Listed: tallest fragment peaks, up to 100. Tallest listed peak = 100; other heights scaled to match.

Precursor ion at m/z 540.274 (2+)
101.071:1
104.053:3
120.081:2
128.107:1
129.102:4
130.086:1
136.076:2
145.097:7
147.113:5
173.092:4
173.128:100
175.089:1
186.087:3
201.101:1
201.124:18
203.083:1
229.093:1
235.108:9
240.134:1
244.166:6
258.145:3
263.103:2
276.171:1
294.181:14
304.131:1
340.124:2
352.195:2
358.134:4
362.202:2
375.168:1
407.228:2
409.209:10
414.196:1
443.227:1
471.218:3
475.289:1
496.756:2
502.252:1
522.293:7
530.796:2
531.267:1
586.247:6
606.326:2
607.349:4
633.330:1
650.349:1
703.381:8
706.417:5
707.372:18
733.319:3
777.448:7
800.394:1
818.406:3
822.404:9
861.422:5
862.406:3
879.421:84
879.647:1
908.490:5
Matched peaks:
101.071,immonium Q
120.081,immonium F
129.102,y(1)-H2O
130.086,y(1)-NH3
147.113,y(1)
173.128,a(2)
186.087,int. GQ
201.124,b(2)
235.108,int. DF-CO
240.134,b(3)-H2O
258.145,b(3)
263.103,int. DF
276.171,y(2)-H2O
294.181,y(2)
358.134,int. GDGQ
409.209,y(3)
414.196,int. DGQI
496.756,y(9)^2
522.293,y(4)
531.267,precursor-H2O^2
633.330,y(5)-NH3
650.349,y(5)
707.372,y(6)
822.404,y(7)
879.421,y(8)
Candidates, best first:
  SLGDGQIDFK [0.99]
Modified residues: none; Molecular formula: C47H74N12O17; Calculated monoisotopic mass: 1078.5295 Da; Intensity explained: 76%; Cleavages seen: 9 of 9; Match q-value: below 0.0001; Protein: Xylose isomerase domain-containing protein TIM barrel (Celly_1663, F0RAT1); Measured neutral mass: 1078.533 Da
Probably co-isolated: TAMAVSLYPK (2+), giving b(2) 173.092, y(2) 244.166, b(3) 304.131, b(4) 375.168, y(3) 407.228, y(5) 607.349, y(6) 706.417, y(7) 777.448, y(8) 908.490

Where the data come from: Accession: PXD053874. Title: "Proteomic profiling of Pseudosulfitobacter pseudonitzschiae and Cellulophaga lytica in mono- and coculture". Species in the dataset: Cellulophaga lytica and Pseudosulfitobacter pseudonitzschiae. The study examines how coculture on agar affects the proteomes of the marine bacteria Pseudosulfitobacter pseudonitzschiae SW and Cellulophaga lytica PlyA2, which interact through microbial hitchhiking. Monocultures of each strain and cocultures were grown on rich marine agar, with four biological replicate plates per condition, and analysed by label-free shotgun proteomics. Recorded for this sample: material: cells from agar colonies; medium: RMAR agar (1.2% agar). The digesting enzyme was trypsin. Instrument: Orbitrap Exploris 480, HCD.